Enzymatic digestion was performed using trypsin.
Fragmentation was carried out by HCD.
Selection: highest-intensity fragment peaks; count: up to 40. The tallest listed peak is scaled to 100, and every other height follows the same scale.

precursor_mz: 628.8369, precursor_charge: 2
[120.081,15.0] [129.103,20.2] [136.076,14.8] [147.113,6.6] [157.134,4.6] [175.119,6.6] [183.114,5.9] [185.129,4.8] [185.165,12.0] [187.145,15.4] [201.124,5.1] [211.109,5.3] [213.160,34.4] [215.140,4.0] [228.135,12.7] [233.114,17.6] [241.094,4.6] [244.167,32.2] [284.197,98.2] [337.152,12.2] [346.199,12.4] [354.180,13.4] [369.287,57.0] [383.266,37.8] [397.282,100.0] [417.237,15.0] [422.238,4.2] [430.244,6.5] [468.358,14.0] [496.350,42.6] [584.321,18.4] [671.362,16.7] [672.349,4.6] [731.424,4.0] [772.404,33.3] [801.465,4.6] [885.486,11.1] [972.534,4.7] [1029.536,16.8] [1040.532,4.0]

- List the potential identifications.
  LNGSITSPGWPK (99%)

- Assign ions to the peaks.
  147.113 y1, 244.167 y2, 430.244 y3, 584.321 y5, 671.362 y6, 772.404 y7, 885.486 y8, 1029.536 y10, 228.135 b2, 129.103 y1-H2O, 211.109 b2-NH3, 354.180 b4-H2O

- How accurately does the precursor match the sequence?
  The m/z calculates to 628.8353, so the error is +2.5 ppm.

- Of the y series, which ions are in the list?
  y1, y2, y3, y5, y6, y7, y8 and y10.

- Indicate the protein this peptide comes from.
  Bone morphogenetic protein 1 (BMP1, P13497), residues 598 to 609.